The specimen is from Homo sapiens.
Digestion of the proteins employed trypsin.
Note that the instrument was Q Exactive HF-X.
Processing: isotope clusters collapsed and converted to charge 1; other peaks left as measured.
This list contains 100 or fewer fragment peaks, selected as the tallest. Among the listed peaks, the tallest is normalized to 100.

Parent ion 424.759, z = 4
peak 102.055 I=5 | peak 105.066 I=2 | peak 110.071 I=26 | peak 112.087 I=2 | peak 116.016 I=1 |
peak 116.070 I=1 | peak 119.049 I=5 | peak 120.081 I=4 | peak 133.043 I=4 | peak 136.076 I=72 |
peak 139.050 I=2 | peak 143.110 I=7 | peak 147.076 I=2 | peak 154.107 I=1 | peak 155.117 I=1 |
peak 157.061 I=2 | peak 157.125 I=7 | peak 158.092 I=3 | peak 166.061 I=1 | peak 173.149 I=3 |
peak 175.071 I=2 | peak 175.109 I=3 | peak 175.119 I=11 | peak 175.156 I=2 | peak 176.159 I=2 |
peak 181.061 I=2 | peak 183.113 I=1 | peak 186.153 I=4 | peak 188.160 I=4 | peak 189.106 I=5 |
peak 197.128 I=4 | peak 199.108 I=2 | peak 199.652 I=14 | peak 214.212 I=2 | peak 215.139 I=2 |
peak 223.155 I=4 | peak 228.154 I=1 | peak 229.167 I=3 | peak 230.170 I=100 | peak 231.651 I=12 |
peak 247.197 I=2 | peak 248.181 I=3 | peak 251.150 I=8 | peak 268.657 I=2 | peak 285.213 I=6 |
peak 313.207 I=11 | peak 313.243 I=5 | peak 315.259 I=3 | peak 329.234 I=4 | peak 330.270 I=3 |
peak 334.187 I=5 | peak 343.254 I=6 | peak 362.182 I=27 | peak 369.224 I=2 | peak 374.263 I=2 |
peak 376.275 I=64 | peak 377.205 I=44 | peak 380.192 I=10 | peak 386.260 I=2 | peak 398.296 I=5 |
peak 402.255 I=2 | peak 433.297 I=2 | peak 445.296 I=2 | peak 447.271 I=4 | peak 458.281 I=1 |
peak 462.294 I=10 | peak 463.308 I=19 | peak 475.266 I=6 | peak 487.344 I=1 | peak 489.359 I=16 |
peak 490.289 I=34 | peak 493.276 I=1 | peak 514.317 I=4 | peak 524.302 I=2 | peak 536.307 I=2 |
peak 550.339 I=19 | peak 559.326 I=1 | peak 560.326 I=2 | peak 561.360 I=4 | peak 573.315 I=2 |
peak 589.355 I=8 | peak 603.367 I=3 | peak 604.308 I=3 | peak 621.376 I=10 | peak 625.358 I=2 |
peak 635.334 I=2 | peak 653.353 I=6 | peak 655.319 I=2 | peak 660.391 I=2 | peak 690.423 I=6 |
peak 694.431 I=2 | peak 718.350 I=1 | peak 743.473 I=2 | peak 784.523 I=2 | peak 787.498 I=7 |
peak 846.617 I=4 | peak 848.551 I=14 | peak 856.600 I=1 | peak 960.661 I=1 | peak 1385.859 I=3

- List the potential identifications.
  #1 EIHLENNK[TMT6plex]LK[TMT6plex] (confident, 99%)

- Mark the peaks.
  a1 (102.06), Imm-H (110.07), a2 (215.14), cleaved tag (230.17), b3-H2O (362.18), y1 (376.28), b3 (380.19), b4-H2O (475.27), y2 (489.36), b4 (493.28), b5-H2O (604.31), b6-H2O (718.35), y3 (846.62), y4 (960.66)

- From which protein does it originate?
  Asporin (ASPN, Q9BXN1), residues 293 to 302.

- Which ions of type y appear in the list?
  y1, y2, y3 and y4.

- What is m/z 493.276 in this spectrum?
  The ion observed at m/z 493.276 is b4. It represents the first 4 residues (EIHL), charge 1+.